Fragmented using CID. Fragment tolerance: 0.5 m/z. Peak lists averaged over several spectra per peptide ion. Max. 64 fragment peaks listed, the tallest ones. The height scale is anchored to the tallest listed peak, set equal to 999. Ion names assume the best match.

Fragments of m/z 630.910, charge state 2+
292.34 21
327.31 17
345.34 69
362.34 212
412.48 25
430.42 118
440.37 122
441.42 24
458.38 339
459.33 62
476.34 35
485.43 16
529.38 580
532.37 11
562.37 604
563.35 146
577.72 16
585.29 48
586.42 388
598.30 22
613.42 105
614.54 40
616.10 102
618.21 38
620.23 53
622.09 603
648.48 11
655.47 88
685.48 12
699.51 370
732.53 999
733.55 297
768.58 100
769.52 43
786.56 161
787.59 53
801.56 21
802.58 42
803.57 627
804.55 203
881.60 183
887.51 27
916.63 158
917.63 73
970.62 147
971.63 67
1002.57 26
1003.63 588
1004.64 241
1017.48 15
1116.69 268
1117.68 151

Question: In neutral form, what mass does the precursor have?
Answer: A neutral mass of 1259.805 Da follows from (m/z − 1.00728) × 2.

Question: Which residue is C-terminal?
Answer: It is lysine (K).

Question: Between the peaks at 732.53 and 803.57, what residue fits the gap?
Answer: Gap: 71.04 | Match: alanine (A) | Residue mass: 71.04

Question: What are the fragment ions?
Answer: 327.31 (b2-H2O), 362.34 (y2), 430.42 (a3), 440.37 (b3-H2O), 441.42 (b3-H2O M+1), 458.38 (b3), 459.33 (b3 M+1), 529.38 (b4), 562.37 (y4), 563.35 (y4 M+1), 586.42 (b5), 622.09 (prec-H2O^2), 699.51 (b6), 732.53 (y6), 733.55 (y6 M+1), 768.58 (b7-H2O), 786.56 (b7), 787.59 (b7 M+1), 803.57 (y7), 804.55 (y7 M+1), 881.60 (b8-H2O), 916.63 (y8), 917.63 (y8 M+1), 970.62 (b9), 971.63 (b9 M+1), 1003.63 (y9), 1004.64 (y9 M+1)

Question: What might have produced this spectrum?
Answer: (+144.10)-ISLAGLSLAK(+144.10) [near certain]

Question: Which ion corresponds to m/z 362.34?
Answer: m/z 362.34 is labelled y2, which refers to the last 2 residues (AK), charge 1+.